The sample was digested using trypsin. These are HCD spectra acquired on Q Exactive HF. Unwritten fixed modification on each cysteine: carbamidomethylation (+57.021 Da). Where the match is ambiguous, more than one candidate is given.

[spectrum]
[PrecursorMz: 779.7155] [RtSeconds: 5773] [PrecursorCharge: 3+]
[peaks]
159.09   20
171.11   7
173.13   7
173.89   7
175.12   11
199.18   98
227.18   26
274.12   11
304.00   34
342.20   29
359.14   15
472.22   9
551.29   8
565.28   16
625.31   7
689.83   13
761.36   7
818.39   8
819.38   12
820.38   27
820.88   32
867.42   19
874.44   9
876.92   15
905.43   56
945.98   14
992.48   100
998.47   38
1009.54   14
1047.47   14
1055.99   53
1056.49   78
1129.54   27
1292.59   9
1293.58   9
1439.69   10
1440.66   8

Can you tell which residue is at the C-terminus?
The residue is arginine (R).

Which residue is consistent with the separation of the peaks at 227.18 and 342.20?
The spacing comes out at 115.02. That corresponds to aspartate (D), residue mass 115.03.

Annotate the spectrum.
ion	m/z
immonium W	159.09
internal-GL	171.11
y1	175.12
a2	199.18
b2	227.18
b3	342.20
internal-DWG	359.14
internal-IDWG	472.22
y4	551.29
y9^2	565.28
y13^2	820.38
b14-17^2	820.88
y14^2	876.92
y15^2	905.43
y8	992.48
y16^2	998.47
y17-17^2	1047.47
y17^2	1055.99
y17^2 isotope	1056.49
y9	1129.54
y10	1292.59
y11	1439.69

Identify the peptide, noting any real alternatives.
LIDWGLAEFYHPSQEYNVR, probability 99%

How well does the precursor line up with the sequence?
m/z calculated: 779.7148. Resulting error: +0.9 ppm.